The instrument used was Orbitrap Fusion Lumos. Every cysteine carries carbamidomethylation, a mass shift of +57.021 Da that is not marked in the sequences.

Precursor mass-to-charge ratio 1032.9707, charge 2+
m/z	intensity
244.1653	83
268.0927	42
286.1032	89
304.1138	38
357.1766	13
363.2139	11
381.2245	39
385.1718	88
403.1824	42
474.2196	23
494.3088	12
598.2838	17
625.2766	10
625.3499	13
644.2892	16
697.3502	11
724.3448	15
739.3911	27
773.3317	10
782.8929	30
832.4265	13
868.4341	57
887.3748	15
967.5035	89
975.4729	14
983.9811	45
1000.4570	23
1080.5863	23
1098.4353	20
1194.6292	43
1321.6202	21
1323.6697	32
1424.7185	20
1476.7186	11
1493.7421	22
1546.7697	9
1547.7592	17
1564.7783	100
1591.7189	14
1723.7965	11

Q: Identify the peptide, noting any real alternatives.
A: [+42.0106]-SSSVAS[+79.9663]TENIVENMLHPK
Confidence in the match: high, 95%

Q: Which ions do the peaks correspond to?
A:
y2 244.17
b3-18 286.10
b3 304.11
int. ENI 357.18
y3-18 363.21
y3 381.22
b4-18 385.17
b4 403.18
b5 474.22
y4 494.31
y5 625.35
b7-98 644.29
y6 739.39
b8-98 773.33
y14-98^2+ 782.89
y15-98^2+ 832.43
y7 868.43
b9-98 887.37
y8 967.50
p-98^2+ 983.98
b10-98 1000.46
y9 1080.59
b10 1098.44
y10 1194.63
y11 1323.67
y12 1424.72
y13-98 1493.74
y14-98 1564.78
y13 1591.72
b16-98 1723.80

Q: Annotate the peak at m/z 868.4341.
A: m/z 868.4341 represents y7, namely the last 7 residues (ENMLHPK), charge 1+.